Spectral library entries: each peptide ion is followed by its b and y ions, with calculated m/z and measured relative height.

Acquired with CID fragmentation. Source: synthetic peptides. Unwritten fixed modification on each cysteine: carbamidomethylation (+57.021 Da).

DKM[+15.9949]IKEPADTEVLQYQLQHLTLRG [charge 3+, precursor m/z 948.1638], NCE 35
280.182|0.016 <y5++>
345.224|0.116 <y3>
348.711|0.053 <y6++>
381.197|0.040 <b6++>
391.165|0.107 <b3>
446.272|0.476 <y4>
465.242|0.030 <b8++>
469.283|0.059 <y8++>
504.249|0.276 <b4>
533.312|0.154 <y9++>
559.356|0.535 <y5>
573.279|0.059 <b10++>
614.844|0.226 <y10++>
632.344|0.236 <b5>
637.800|0.087 <b11++>
687.334|0.234 <b12++>
696.415|1.000 <y6>
735.415|0.333 <y12++>
761.386|0.373 <b6>
784.949|0.253 <y13++>
807.906|0.263 <b14++>
824.474|0.795 <y7>
849.470|0.158 <y14++>
858.439|0.125 <b7>
889.438|0.386 <b15++>
899.994|0.797 <y15++>
929.476|0.280 <b8>
937.558|0.514 <y8>
953.467|0.049 <b16++>
957.508|0.113 <y16++>
993.026|0.099 <y17++>
1044.503|0.231 <b9>
1065.616|0.732 <y9>
1074.038|0.335 <b18++>
1145.551|0.093 <b10>
1199.110|0.300 <b20++>
1228.680|0.914 <y10>
1249.633|0.097 <b21++>
1274.593|0.185 <b11>
1300.181|0.063 <y22++>
1306.175|0.072 <b22++>
1356.738|0.467 <y11>
1373.662|0.151 <b12>
1469.822|0.247 <y12>
1486.746|0.065 <b13>
1568.891|0.037 <y13>
1614.804|0.058 <b14>
1697.933|0.011 <y14>
1777.868|0.013 <b15>
1798.981|0.036 <y15>
1905.926|0.016 <b16>
1914.008|0.003 <y16>

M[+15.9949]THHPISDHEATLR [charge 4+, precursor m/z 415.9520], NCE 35
175.074|0.069 <b4+++>
175.119|0.069 <y1>
193.578|0.003 <b3++>
195.129|0.014 <y3++>
207.425|0.004 <b5+++>
245.120|0.002 <b6+++>
249.090|0.027 <b2>
262.108|0.032 <b4++>
274.131|0.002 <b7+++>
288.203|0.040 <y2>
295.169|0.016 <y5++>
310.154|0.004 <y8+++>
312.473|0.016 <b8+++>
347.849|0.004 <y9+++>
358.159|0.140 <b9+++>
363.698|0.105 <y6++>
367.176|0.022 <b6++>
380.200|1.000 <y10+++>
386.149|0.071 <b3>
389.251|0.484 <y3>
410.692|0.001 <b7++>
421.212|0.007 <y7++>
424.852|0.076 <b11+++>
425.886|0.078 <y11+++>
458.535|0.007 <b12+++>
460.288|0.251 <y4>
464.728|0.135 <y8++>
468.206|0.068 <b8++>
496.230|0.071 <b13+++>
505.255|0.198 <y13+++>
521.270|0.064 <y9++>
523.208|0.193 <b4>
536.735|0.075 <b9++>
569.796|0.115 <y10++>
589.330|0.100 <y5>
601.256|0.005 <b10++>
620.261|0.004 <b5>
638.326|0.020 <y11++>
687.299|0.008 <b12++>
726.389|0.006 <y6>
733.345|0.003 <b6>
820.377|0.001 <b7>
841.416|0.002 <y7>
928.448|0.004 <y8>
935.404|0.011 <b8>
1041.532|0.001 <y9>

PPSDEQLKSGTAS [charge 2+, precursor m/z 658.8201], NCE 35
195.113|0.013 <b2>
278.135|0.012 <y3>
282.145|0.077 <b3>
332.187|0.009 <y7++>
335.156|0.014 <y4>
396.217|0.009 <y8++>
397.172|0.605 <b4>
422.188|0.083 <y5>
448.230|0.023 <b8++>
491.746|0.114 <b9++>
518.251|0.035 <y10++>
520.256|0.048 <b10++>
526.214|0.309 <b5>
550.283|0.330 <y6>
561.767|0.370 <y11++>
570.780|0.069 <b11++>
606.299|0.278 <b12++>
610.294|0.837 <y12++>
654.273|0.005 <b6>
663.367|0.043 <y7>
767.357|1.000 <b7>
791.426|0.091 <y8>
895.452|0.802 <b8>
920.468|0.284 <y9>
982.484|0.083 <b9>
1035.495|0.063 <y10>
1039.505|0.075 <b10>
1122.527|0.134 <y11>
1140.553|0.021 <b11>
1211.590|0.002 <b12>
1219.580|0.145 <y12>

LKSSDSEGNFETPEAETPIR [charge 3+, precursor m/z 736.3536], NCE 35
242.186|0.015 <b2>
243.655|0.028 <y4++>
266.142|0.008 <b5++>
288.203|0.004 <y2>
308.177|0.014 <y5++>
329.218|0.024 <b3>
343.695|0.044 <y6++>
374.180|0.037 <b7++>
385.256|0.186 <y3>
408.217|0.007 <y7++>
416.250|0.007 <b4>
456.743|1.000 <y8++>
486.303|0.173 <y4>
507.267|0.155 <y9++>
533.246|0.092 <b10++>
597.767|0.145 <b11++>
615.346|0.249 <y5>
618.309|0.143 <b6>
645.322|0.175 <y11++>
648.291|0.443 <b12++>
686.383|0.355 <y6>
696.818|0.085 <b13++>
702.344|0.004 <y12++>
747.352|0.043 <b7>
761.339|0.116 <b14++>
795.376|0.071 <y14++>
796.857|0.071 <b15++>
804.373|0.053 <b8>
815.426|0.137 <y7>
861.379|0.208 <b16++>
896.405|0.039 <y16++>
911.903|0.045 <b17++>
912.479|0.852 <y8>
918.416|0.076 <b9>
983.437|0.221 <y18++>
1013.526|0.186 <y9>
1016.971|0.061 <b19++>
1047.485|0.035 <y19++>
1065.485|0.123 <b10>
1142.569|0.060 <y10>
1194.527|0.104 <b11>
1289.637|0.015 <y11>
1295.575|0.356 <b12>

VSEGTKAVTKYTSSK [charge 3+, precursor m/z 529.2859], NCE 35
187.108|0.041 <b2>
234.145|0.006 <y2>
293.148|0.008 <y5++>
316.150|0.004 <b3>
321.177|0.014 <y3>
337.179|0.003 <b7++>
357.195|0.022 <y6++>
373.172|0.018 <b4>
386.714|0.003 <b8++>
407.719|0.034 <y7++>
422.225|0.046 <y4>
437.237|0.004 <b9++>
457.253|0.025 <y8++>
474.219|0.009 <b5>
492.772|0.030 <y9++>
501.285|0.018 <b10++>
556.819|0.035 <y10++>
582.817|0.015 <b11++>
585.288|0.178 <y5>
602.314|0.007 <b6>
607.343|0.055 <y11++>
633.340|0.008 <b12++>
635.854|0.318 <y12++>
673.352|0.029 <b7>
676.856|0.007 <b13++>
700.375|1.000 <y13++>
713.383|0.043 <y6>
720.372|0.027 <b14++>
743.891|0.640 <y14++>
772.420|0.039 <b8>
814.430|0.053 <y7>
873.468|0.025 <b9>
913.499|0.017 <y8>
984.536|0.028 <y9>
1001.563|0.005 <b10>
1112.631|0.002 <y10>
1164.626|0.001 <b11>

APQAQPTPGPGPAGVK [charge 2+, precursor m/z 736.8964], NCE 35
246.181|0.002 <y2>
297.156|0.046 <b3>
303.203|0.009 <y3>
368.193|0.060 <b4>
374.240|0.001 <y4>
390.224|0.006 <y9++>
440.748|0.001 <y10++>
471.293|0.010 <y5>
489.274|0.014 <y11++>
496.251|0.303 <b5>
528.314|0.003 <y6>
553.304|0.007 <y12++>
593.304|0.011 <b6>
625.367|0.026 <y7>
652.852|0.023 <y14++>
682.388|0.013 <y8>
694.352|0.079 <b7>
701.378|0.075 <y15++>
779.441|0.209 <y9>
791.405|0.002 <b8>
848.426|0.012 <b9>
880.489|0.022 <y10>
945.479|0.001 <b10>
977.541|1.000 <y11>
1002.500|0.009 <b11>
1099.553|0.001 <b12>
1105.600|0.041 <y12>
1170.590|0.012 <b13>
1176.637|0.070 <y13>
1227.612|0.007 <b14>
1304.696|0.012 <y14>
1326.680|0.031 <b15>

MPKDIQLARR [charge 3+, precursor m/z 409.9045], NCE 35
166.114|0.002 <y2++>
175.119|0.070 <y1>
179.101|0.001 <b3++>
229.101|0.027 <b2>
258.174|0.007 <y4++>
293.157|0.009 <b5++>
322.204|0.034 <y5++>
331.220|0.008 <y2>
357.186|0.031 <b6++>
357.195|0.031 <b3>
378.746|0.318 <y6++>
402.257|0.032 <y3>
413.728|0.005 <b7++>
436.259|0.154 <y7++>
449.247|0.004 <b8++>
472.222|0.062 <b4>
500.307|0.291 <y8++>
515.341|0.039 <y4>
527.297|0.023 <b9++>
548.833|1.000 <y9++>
585.307|0.015 <b5>
643.400|0.010 <y5>
713.365|0.008 <b6>
756.484|0.004 <y6>
826.449|0.003 <b7>
871.511|0.001 <y7>
897.486|0.001 <b8>

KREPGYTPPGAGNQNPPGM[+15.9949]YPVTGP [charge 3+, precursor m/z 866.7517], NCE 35
256.153|0.004 <b4++>
274.140|0.068 <y3>
285.203|0.002 <b2>
366.195|0.007 <b6++>
373.208|0.033 <y4>
414.246|0.007 <b3>
416.719|0.060 <b7++>
465.246|0.009 <b8++>
470.261|0.096 <y5>
511.299|0.010 <b4>
542.283|0.076 <b10++>
568.320|0.022 <b5>
577.801|0.047 <b11++>
606.312|0.020 <b12++>
633.324|0.049 <y6>
663.333|0.044 <b13++>
727.363|0.059 <b14++>
731.383|0.039 <b6>
780.360|0.049 <y7>
784.384|0.353 <b15++>
832.431|0.202 <b7>
837.381|0.110 <y8>
929.484|0.012 <b8>
934.434|0.022 <y9>
983.465|0.093 <b19++>
1026.537|0.007 <b9>
1031.487|0.120 <y10>
1064.997|0.394 <b20++>
1083.558|0.013 <b10>
1113.523|0.021 <b21++>
1145.530|0.022 <y11>
1154.595|0.076 <b11>
1163.058|1.000 <b22++>
1211.617|0.005 <b12>
1235.576|0.017 <y24++>
1273.588|0.010 <y12>
1325.660|0.014 <b13>
1444.653|0.011 <y14>
1453.718|0.003 <b14>
1515.690|0.003 <y15>
1567.761|0.002 <b15>
1572.711|0.001 <y16>
1669.764|0.002 <y17>
1766.817|0.009 <y18>
1867.864|0.002 <y19>

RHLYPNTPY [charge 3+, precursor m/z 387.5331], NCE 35
147.587|0.006 <b2++>
182.081|0.049 <y1>
204.129|0.004 <b3++>
279.134|0.434 <y2>
285.661|0.046 <b4++>
294.167|0.017 <b2>
334.187|0.004 <b5++>
380.182|0.012 <y3>
391.209|0.038 <b6++>
407.251|0.024 <b3>
441.733|1.000 <b7++>
490.259|0.077 <b8++>
502.745|0.002 <y8++>
570.315|0.059 <b4>
591.277|0.005 <y5>
667.367|0.001 <b5>
754.341|0.001 <y6>
781.410|0.005 <b6>
867.425|0.001 <y7>
882.458|0.001 <b7>

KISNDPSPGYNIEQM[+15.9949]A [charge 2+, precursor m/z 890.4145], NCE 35
329.218|0.016 <b3>
365.149|0.076 <y3>
443.261|0.020 <b4>
494.192|0.045 <y4>
530.259|0.018 <b10++>
558.288|0.571 <b5>
587.280|0.003 <b11++>
607.276|0.046 <y5>
643.822|0.002 <b12++>
655.341|0.027 <b6>
721.319|0.157 <y6>
742.373|0.799 <b7>
772.373|0.043 <b14++>
839.426|0.023 <b8>
845.891|0.582 <b15++>
896.447|0.004 <b9>
941.403|0.026 <y8>
1038.456|1.000 <y9>
1059.510|0.332 <b10>
1125.488|0.031 <y10>
1173.553|0.121 <b11>
1222.541|0.688 <y11>
1286.638|0.289 <b12>
1337.568|0.079 <y12>
1415.680|0.244 <b13>
1451.611|0.021 <y13>
1538.643|0.106 <y14>
1543.739|0.120 <b14>
1651.727|0.002 <y15>

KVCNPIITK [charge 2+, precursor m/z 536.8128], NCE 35
228.171|0.069 <b2>
248.160|0.542 <y2>
286.194|0.016 <y5++>
300.152|0.037 <b5++>
343.216|0.218 <y6++>
356.694|0.062 <b6++>
361.245|0.325 <y3>
388.201|0.057 <b3>
413.236|0.025 <b7++>
423.231|0.065 <y7++>
463.760|0.127 <b8++>
472.765|0.125 <y8++>
474.329|0.066 <y4>
502.244|0.177 <b4>
571.381|0.332 <y5>
599.297|0.047 <b5>
685.424|0.247 <y6>
712.381|0.412 <b6>
825.465|1.000 <b7>
845.455|0.859 <y7>
926.513|0.372 <b8>
944.523|0.685 <y8>

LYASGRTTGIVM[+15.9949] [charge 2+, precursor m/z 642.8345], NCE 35
265.122|0.613 <y2>
277.155|0.222 <b2>
348.192|0.118 <b3>
378.206|0.046 <y3>
435.224|0.179 <b4>
435.227|0.179 <y4>
454.235|0.017 <b9++>
469.242|0.003 <y9++>
492.245|0.015 <b5>
504.761|0.267 <y10++>
510.777|0.074 <b10++>
536.275|0.061 <y5>
560.311|0.192 <b11++>
586.292|0.073 <y11++>
648.346|0.024 <b6>
749.394|0.084 <b7>
793.424|0.037 <y7>
850.442|0.427 <b8>
850.445|0.427 <y8>
907.463|0.102 <b9>
937.477|0.268 <y9>
1008.514|0.492 <y10>
1020.547|1.000 <b10>
1119.616|0.757 <b11>
1171.578|0.007 <y11>